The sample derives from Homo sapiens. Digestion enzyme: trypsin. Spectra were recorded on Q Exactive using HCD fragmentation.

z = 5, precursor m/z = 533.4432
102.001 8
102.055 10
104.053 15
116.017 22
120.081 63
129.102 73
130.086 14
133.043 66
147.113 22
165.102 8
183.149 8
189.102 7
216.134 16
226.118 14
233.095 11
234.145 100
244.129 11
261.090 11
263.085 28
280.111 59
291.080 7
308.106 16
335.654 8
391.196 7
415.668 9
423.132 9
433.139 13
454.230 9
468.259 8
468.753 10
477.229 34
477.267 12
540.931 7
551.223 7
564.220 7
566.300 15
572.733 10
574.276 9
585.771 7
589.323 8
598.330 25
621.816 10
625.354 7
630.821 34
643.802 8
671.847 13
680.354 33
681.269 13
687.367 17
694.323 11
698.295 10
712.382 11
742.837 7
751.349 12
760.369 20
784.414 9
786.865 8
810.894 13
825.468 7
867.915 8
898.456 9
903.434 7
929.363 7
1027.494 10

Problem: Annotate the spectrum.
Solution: y(1) (147.113) | y(2) (234.145) | y(5) (477.229) | y(7) (687.367) | y(10)++ (566.300) | y(11)++ (630.821) | y(12)++ (680.354) | y(13)++ (760.369) | y(14)++ (810.894) | y(14)+++ (540.931) | y(15)++ (867.915) | y(16)++ (903.434) | b(2) (308.106) | b(3) (423.132) | b(4) (551.223) | b(5) (698.295) | b(7) (929.363) | b(9)++ (572.733) | y(1)-H2O (129.102) | y(1)-NH3 (130.086) | y(2)-H2O (216.134) | y(11)-H2O++ (621.816) | y(12)-NH3++ (671.847) | b(5)-NH3 (681.269) | b(9)-NH3++ (564.220) | a(1) (133.043) | a(2) (280.111) | internal-DK (244.129) | internal-FDK (391.196) | internal-PIGAD (454.230) | internal-EC[Carbamidomethyl]RK (574.276) | imm. E (102.055) | imm. F (120.081)

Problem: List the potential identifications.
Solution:
1) C[Carbamidomethyl]FDKFC[Carbamidomethyl]ANTC[Carbamidomethyl]VEC[Carbamidomethyl]RKPIGADSK, firm